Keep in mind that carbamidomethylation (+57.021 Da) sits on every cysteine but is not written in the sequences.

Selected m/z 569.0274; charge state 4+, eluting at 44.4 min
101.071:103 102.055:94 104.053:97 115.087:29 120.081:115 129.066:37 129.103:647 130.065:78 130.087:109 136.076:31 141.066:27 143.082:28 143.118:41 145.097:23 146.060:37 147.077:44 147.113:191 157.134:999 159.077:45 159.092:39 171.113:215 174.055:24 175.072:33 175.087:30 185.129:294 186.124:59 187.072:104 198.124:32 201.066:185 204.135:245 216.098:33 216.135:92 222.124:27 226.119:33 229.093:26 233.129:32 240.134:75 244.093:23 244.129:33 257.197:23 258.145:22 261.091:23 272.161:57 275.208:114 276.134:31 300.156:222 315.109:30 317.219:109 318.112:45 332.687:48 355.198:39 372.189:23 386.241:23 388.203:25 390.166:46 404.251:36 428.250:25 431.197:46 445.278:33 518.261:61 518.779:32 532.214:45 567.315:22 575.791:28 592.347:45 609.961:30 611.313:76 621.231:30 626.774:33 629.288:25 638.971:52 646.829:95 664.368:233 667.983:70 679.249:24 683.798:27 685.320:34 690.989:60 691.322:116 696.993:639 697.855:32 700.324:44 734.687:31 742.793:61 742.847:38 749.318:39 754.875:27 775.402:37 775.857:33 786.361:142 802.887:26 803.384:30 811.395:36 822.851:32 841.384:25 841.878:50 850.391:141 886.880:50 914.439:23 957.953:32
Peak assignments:
ion	m/z
y1	147.113
y2	204.135
y3	317.219
y4	445.278
y5	592.347
y13^2	742.847
y14^2	786.361
y15^2	850.391
y16^2	914.439
y16^3	609.961
y17^2	957.953
y17^3	638.971
y18^3	667.983
y19^3	696.993
y20^3	734.687
b2	185.129
b3	272.161
b15^2	775.857
b16^2	841.384
y1-H2O	129.103
y1-NH3	130.087
y2-H2O	186.124
y4-NH3	428.250
y15-NH3^2	841.878
a2	157.134
internal IG-CO	143.118
internal SS-CO	147.077
internal IG	171.113
internal SS	175.072
internal SK-H2O	198.124
internal QS	216.098
internal SK	216.135
internal FQ	276.134
imm. Q	101.071
imm. M	104.053
imm. F	120.081
Matches: {"ALSSSKQSSSSRDDNMFQIGK": "99%"}
Modified residues: none | Chemical formula: C92H153N29O36S | Share of listed intensity explained: 61% | Cleavages seen: 14 of 20 | Source protein: Activated RNA polymerase II transcriptional coactivator p15 (SUB1, P53999) | Position in protein: 48-68 | Protein's organism: Homo sapiens | Order not fixed by the main ion series: S9-N15

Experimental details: Species: Homo sapiens. Conditions of this sample: strain: K562; material: cytoplasmic fraction; extract: total protein; method: nanoLC-MS/MS Q Exactive Plus, data-dependent. enzyme=trypsin. Peptides were fragmented with HCD.